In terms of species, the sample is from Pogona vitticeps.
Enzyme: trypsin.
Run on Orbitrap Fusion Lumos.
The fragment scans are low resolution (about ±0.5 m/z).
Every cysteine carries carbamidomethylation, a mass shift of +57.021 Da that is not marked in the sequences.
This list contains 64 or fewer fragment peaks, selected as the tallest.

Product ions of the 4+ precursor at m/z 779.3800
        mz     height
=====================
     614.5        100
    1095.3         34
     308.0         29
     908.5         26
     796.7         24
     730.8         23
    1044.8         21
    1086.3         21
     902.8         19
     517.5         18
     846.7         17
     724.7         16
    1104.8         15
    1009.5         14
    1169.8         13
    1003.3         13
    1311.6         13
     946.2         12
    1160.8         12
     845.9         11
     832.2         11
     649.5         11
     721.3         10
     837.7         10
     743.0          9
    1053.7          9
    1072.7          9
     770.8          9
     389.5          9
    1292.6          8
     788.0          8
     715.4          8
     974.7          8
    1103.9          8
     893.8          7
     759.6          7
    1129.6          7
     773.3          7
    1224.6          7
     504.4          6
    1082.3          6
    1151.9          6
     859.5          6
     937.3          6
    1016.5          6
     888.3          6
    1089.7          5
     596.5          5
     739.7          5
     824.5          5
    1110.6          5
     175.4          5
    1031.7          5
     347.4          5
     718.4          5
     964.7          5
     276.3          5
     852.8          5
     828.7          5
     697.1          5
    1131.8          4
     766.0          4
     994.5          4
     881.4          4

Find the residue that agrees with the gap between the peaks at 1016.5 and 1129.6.
Between the peaks lies a gap of 113.1, matching leucine or isoleucine (L/I), for which the residue mass is 113.1.

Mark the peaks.
- y6, 614.5
- b20-H2O 2+, 1095.3
- y6 2+, 308.0
- y8, 908.5
- b13 2+, 796.7
- b19-H2O 2+, 1044.8
- b15 2+, 902.8
- y5, 517.5
- y9, 1009.5
- b21 2+, 1169.8
- b18 2+, 1003.3
- y13, 1311.6
- b16 2+, 946.2
- b21-H2O 2+, 1160.8
- b14 2+, 845.9
- b19 2+, 1053.7
- b10, 1292.6
- b17 2+, 974.7
- y7-H2O, 759.6
- b9, 1129.6
- b6, 773.3
- y12, 1224.6
- b4, 504.4
- b8, 1016.5
- y10, 1110.6
- y1, 175.4
- y3, 347.4
- b2, 276.3

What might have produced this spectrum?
{"CDIDIRKDLYANNVLSGGTTMYPGIGDR": "99%"}

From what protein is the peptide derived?
Actin, aortic smooth muscle-like (LOC110073536, A0A6J0SU20), residues 287 to 314.

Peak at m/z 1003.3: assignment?
m/z 1003.3, ion b18 2+, the first 18 residues (CDIDIRKDLYANNVLSGG), charge 2+.

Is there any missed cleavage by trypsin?
n = 2; after R6 and K7.